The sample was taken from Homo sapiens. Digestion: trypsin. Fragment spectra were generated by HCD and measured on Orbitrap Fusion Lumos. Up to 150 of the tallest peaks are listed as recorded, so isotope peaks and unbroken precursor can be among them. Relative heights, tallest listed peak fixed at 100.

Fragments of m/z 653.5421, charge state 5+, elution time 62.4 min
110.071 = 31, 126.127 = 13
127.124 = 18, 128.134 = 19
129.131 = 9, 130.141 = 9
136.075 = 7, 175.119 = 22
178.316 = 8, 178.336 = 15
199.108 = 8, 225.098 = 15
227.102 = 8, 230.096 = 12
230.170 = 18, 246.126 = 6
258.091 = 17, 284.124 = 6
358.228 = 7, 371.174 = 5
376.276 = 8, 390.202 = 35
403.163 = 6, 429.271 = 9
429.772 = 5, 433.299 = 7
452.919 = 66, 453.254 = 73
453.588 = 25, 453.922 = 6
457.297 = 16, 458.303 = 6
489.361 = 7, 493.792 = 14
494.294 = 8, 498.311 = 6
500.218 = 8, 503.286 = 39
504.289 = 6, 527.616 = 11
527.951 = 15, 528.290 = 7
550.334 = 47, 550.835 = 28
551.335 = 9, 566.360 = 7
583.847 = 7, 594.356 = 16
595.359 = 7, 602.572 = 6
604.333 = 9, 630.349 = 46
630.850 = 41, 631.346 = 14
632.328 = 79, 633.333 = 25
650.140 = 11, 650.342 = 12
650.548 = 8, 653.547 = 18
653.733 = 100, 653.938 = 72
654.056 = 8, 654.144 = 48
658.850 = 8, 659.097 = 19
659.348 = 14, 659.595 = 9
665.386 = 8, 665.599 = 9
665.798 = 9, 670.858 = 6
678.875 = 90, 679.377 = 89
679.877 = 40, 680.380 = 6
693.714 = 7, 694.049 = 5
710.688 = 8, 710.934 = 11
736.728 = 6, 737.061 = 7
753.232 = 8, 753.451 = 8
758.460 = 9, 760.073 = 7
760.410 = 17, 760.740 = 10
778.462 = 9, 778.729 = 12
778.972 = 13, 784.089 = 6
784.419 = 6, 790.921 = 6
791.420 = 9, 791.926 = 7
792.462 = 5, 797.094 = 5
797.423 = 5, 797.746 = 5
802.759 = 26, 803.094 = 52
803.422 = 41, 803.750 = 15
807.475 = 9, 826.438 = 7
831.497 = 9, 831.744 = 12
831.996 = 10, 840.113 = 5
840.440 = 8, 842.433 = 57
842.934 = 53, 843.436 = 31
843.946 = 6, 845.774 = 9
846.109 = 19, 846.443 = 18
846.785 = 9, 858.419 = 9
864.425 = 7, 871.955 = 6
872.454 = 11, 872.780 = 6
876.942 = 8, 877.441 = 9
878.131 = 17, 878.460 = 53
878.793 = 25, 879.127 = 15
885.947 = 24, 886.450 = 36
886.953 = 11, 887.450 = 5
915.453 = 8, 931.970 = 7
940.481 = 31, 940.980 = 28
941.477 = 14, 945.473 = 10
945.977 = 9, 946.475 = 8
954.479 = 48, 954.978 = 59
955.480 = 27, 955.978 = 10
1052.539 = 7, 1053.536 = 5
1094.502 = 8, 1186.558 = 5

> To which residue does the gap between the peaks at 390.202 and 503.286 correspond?
The gap comes to 113.084. The residue that fits is leucine or isoleucine (L/I), residue mass 113.084.

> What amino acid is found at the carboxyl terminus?
Arginine [R].

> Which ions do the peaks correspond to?
mz,ion
175.119,y1
758.460,y7
429.271,y8^2
493.792,y9^2
550.334,y10^2
630.349,y11^2
678.875,y12^2
452.919,y12^3
790.921,y14^2
527.616,y14^3
760.073,y20^3
802.759,y22^3
845.774,y23^3
878.131,y24^3
390.202,b1
503.286,b2
632.328,b3
858.419,b5
915.453,b6
1186.558,b9
842.433,b13^2
885.947,b14^2
954.479,b15^2
498.311,y4-NH3
876.942,b14-H2O^2
945.473,b15-H2O^2
604.333,a3
887.450,a6
650.140,precursor-NH3^5
653.547,precursor^5
199.108,int(EP-CO)
225.098,int(SH)
227.102,int(EP)
230.096,int(PC[+57.0215]-CO)
258.091,int(PC[+57.0215])
284.124,int(PEG)
371.174,int(PC[+57.0215]L)
403.163,int(C[+57.0215]LE)
500.218,int(PC[+57.0215]LE)
110.071,imm(H)
230.170,whole tag
126.127,tag reporter
127.124,tag reporter
128.134,tag reporter
129.131,tag reporter
130.141,tag reporter
429.772,y8^2 13C
453.254,y12^3 13C
453.588,y12^3 13C2
453.922,y12^3 13C3
494.294,y9^2 13C
504.289,b2 13C
527.951,y14^3 13C
528.290,y14^3 13C2
550.835,y10^2 13C
551.335,y10^2 13C2
630.850,y11^2 13C
631.346,y11^2 13C2
633.333,b3 13C
650.342,precursor-NH3^5 13C
650.548,precursor-NH3^5 13C2
679.377,y12^2 13C
679.877,y12^2 13C2
680.380,y12^2 13C3
760.410,y20^3 13C
760.740,y20^3 13C2
791.420,y14^2 13C
791.926,y14^2 13C2
803.094,y22^3 13C
803.422,y22^3 13C2
803.750,y22^3 13C3
842.934,b13^2 13C
843.436,b13^2 13C2
846.109,y23^3 13C
846.443,y23^3 13C2
846.785,y23^3 13C3
877.441,b14-H2O^2 13C
886.450,b14^2 13C
886.953,b14^2 13C2
945.977,b15-H2O^2 13C
946.475,b15-H2O^2 13C2
954.978,b15^2 13C
955.480,b15^2 13C2
955.978,b15^2 13C3

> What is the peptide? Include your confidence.
1. [+229.1629]-C[+57.0215]LEPEGAAELRLDSHPC[+57.0215]LEVTAAALRR	99%

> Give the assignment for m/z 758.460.
Peak m/z 758.460 -> y7: the last 7 residues (TAAALRR), charge 1+.

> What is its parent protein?
Aminopeptidase B (RNPEP, Q9H4A4), residues 69 to 95.

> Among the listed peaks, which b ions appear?
b1, b2, b3, b5, b6, b9, b13, b14 and b15.

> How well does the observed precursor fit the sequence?
Taking 653.5423 as the calculated m/z, the error equals -0.4 ppm.